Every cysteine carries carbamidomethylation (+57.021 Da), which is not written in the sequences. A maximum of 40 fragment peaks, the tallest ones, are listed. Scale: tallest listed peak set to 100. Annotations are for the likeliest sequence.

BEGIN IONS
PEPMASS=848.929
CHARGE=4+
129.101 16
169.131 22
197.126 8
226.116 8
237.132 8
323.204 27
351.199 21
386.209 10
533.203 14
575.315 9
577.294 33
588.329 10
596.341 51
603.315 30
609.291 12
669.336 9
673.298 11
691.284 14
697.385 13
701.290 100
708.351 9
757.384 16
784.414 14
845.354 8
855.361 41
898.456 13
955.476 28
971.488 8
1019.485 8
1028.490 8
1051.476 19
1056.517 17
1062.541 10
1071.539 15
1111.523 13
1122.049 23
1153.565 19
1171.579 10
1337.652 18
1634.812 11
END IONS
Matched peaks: 386.21 = y4 | 596.34 = y6 +PL | 697.39 = y7 +T | 784.41 = y8 +S | 898.46 = y9 +N | 955.48 = y10 +G | 1056.52 = y11 +T | 1153.57 = y12 +P | 577.29 = y12 2+ | 1337.65 = y14 +PS | 669.34 = y14 2+ | 1634.81 = y17 +PSL | 971.49 = y20 2+ +GLH | 1071.54 = y22 2+ +AE | 1122.05 = y23 2+ +T | 1171.58 = y24 2+ +V | 533.20 = b5 | 701.29 = b7 +PA | 855.36 = b9 +PG | 1051.48 = b11 +PV | 1028.49 = b21 2+ | 1062.54 = y22-H2O 2+ | 603.32 = b7-H3PO4 | 757.38 = b9-H3PO4 | 1019.49 = b21-H2O 2+ | 1111.52 = b23-H2O 2+ | 673.30 = a7 | 169.13 = int PV-CO | 197.13 = int PV | 226.12 = int AGP | 351.20 = int PGPV
Peptide call: R[Label:13C(6)15N(4)]AS[Phospho]AGPAPGPVVTAEGLHPSLPSPTGNSTPLGSSK[Label:13C(6)15N(2)] (confidence 99%)
Chemical formula: C130[13C]12H233N36[15N]6O51P; Source protein: TBC1 domain family member 10B (TBC1D10B, Q4KMP7); Protein positions: 685-719

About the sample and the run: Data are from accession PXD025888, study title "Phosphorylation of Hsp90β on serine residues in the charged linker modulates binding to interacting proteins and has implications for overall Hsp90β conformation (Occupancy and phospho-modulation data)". The material is from Homo sapiens. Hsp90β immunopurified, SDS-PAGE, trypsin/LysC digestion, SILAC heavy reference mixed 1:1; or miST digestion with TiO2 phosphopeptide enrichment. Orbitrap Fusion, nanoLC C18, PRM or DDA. Mass spectrometer: Orbitrap Fusion.